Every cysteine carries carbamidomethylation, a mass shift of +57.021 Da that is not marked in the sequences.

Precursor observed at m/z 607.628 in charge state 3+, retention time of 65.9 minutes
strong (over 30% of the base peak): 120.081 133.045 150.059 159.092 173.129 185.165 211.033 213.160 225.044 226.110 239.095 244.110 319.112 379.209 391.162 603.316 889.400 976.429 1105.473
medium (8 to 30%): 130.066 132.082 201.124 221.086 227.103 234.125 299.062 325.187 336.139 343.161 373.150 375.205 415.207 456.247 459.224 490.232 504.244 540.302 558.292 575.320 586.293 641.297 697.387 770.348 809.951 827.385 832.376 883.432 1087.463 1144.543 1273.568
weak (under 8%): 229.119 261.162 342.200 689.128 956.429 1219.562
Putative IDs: {"IVENFLESGNRPEWM": "secure, 99%"}
Elemental formula: C81H121N21O25S; Theoretical neutral mass: 1819.8563 Da; Matched intensity: 56%; Bonds covered: 10 of 14; From protein: DNA-directed RNA polymerase subunit beta' (rpoC, Q57CP9); Protein's organism: Brucella abortus; Neutral mass: 1819.862 Da; Residues the ladder does not order: I1-V2, N10-E13
Matched peaks: {"120.081": "imm. F", "150.059": "y1", "159.092": "imm. W", "185.165": "a2", "201.124": "internal VE-CO", "213.160": "b2", "227.103": "internal PE", "229.119": "internal VE", "261.162": "internal FL", "336.139": "y2", "342.200": "b3", "343.161": "internal VEN", "373.150": "internal ENF-H2O", "375.205": "internal NFL", "391.162": "internal ENF", "415.207": "internal SGNR", "456.247": "b4", "490.232": "internal VENF", "504.244": "internal ENFL", "575.320": "a5", "586.293": "b5-NH3", "603.316": "b5", "832.376": "y6", "889.400": "y7", "976.429": "y8", "1087.463": "y9-H2O", "1105.473": "y9"}

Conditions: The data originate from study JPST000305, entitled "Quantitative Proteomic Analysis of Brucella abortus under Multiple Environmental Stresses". Organism: Brucella abortus. Sample details: strain: 104-M; material: cells. Protease for the digest: trypsin. Instrument: Q Exactive.